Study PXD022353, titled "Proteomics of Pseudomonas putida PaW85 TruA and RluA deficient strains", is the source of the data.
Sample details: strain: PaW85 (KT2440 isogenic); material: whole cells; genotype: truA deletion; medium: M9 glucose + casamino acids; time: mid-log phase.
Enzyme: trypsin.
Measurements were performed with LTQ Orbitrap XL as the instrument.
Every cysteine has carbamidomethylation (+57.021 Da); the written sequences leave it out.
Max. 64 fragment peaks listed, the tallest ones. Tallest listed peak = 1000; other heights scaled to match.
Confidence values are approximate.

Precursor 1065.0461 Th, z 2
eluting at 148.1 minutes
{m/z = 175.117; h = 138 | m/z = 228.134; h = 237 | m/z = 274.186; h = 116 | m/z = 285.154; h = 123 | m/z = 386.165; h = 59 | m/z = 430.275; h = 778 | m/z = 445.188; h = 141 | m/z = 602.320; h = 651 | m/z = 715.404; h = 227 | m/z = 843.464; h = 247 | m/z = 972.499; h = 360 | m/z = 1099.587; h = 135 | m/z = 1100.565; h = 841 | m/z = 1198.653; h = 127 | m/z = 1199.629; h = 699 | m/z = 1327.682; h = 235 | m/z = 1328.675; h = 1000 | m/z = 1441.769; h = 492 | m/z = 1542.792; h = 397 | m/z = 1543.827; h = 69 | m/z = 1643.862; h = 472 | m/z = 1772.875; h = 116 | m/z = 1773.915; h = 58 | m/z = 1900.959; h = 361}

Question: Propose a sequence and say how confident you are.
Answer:
1. VEGAETTLEVQQ[Deamidated]QLGDGVVR: 85%

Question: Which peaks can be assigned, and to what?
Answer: 175.117 (y1), 228.134 (int VQ), 274.186 (y2), 386.165 (int QQ[Deamidated]Q), 430.275 (y4), 602.320 (y6), 715.404 (y7), 843.464 (y8), 972.499 (y9), 1100.565 (y10), 1199.629 (y11), 1328.675 (y12), 1441.769 (y13), 1542.792 (y14), 1643.862 (y15), 1772.875 (y16), 1900.959 (y18)

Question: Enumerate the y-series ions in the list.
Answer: y1, y2, y4, y6, y7, y8, y9, y10, y11, y12, y13, y14, y15, y16 and y18.

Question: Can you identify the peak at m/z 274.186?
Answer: m/z 274.186 corresponds to y2, i.e. the last 2 residues (VR), charge 1+.

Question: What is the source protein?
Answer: ATP synthase subunit beta (atpD, A0A7W2L573), residues 32 to 51.